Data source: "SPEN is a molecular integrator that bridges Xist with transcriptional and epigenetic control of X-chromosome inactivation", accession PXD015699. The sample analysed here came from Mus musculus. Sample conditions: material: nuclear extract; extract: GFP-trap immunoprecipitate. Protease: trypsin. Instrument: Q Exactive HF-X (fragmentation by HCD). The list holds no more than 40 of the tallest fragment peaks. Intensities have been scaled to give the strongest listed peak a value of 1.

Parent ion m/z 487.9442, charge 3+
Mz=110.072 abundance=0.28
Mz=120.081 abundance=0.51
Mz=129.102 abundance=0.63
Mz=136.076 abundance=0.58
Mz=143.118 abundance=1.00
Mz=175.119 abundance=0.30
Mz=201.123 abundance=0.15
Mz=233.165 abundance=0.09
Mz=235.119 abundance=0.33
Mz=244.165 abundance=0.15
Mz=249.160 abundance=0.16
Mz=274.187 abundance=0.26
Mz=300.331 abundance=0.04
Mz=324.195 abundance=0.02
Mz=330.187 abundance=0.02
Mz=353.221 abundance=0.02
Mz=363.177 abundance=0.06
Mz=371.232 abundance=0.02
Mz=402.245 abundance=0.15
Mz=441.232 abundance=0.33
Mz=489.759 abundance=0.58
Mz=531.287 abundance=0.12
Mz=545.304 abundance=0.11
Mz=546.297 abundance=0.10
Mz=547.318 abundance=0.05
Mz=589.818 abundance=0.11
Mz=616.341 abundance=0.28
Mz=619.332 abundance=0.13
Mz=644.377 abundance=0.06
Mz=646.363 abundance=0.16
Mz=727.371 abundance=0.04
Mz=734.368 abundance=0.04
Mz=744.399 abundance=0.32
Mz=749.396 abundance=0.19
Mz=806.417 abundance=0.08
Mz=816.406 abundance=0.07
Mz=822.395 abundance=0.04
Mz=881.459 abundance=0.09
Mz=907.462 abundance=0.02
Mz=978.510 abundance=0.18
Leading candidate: GILSLPHQASPVSR, near certain, 99%
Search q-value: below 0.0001; From protein: E3 SUMO-protein ligase PIAS1 (Pias1, O88907); Organism: Mus musculus; Precursor neutral mass: 1460.811 Da; Order taken from the database: G1-I2, S10-S13
Peak identities:
Mz=110.072 abundance=0.28 assignment=imm(H)
Mz=120.081 abundance=0.51 assignment=n/a
Mz=129.102 abundance=0.63 assignment=n/a
Mz=136.076 abundance=0.58 assignment=n/a
Mz=143.118 abundance=1.00 assignment=a2
Mz=175.119 abundance=0.30 assignment=y1
Mz=201.123 abundance=0.15 assignment=int. LS
Mz=233.165 abundance=0.09 assignment=n/a
Mz=235.119 abundance=0.33 assignment=int. PH
Mz=244.165 abundance=0.15 assignment=n/a
Mz=249.160 abundance=0.16 assignment=n/a
Mz=274.187 abundance=0.26 assignment=n/a
Mz=300.331 abundance=0.04 assignment=n/a
Mz=324.195 abundance=0.02 assignment=n/a
Mz=330.187 abundance=0.02 assignment=n/a
Mz=353.221 abundance=0.02 assignment=b4-H2O
Mz=363.177 abundance=0.06 assignment=int. PHQ
Mz=371.232 abundance=0.02 assignment=b4
Mz=402.245 abundance=0.15 assignment=n/a
Mz=441.232 abundance=0.33 assignment=y8^2
Mz=489.759 abundance=0.58 assignment=y9^2
Mz=531.287 abundance=0.12 assignment=n/a
Mz=545.304 abundance=0.11 assignment=y5
Mz=546.297 abundance=0.10 assignment=y10^2
Mz=547.318 abundance=0.05 assignment=n/a
Mz=589.818 abundance=0.11 assignment=y11^2
Mz=616.341 abundance=0.28 assignment=y6
Mz=619.332 abundance=0.13 assignment=n/a
Mz=644.377 abundance=0.06 assignment=n/a
Mz=646.363 abundance=0.16 assignment=y12^2
Mz=727.371 abundance=0.04 assignment=y7-NH3
Mz=734.368 abundance=0.04 assignment=n/a
Mz=744.399 abundance=0.32 assignment=y7
Mz=749.396 abundance=0.19 assignment=n/a
Mz=806.417 abundance=0.08 assignment=n/a
Mz=816.406 abundance=0.07 assignment=n/a
Mz=822.395 abundance=0.04 assignment=n/a
Mz=881.459 abundance=0.09 assignment=y8
Mz=907.462 abundance=0.02 assignment=n/a
Mz=978.510 abundance=0.18 assignment=y9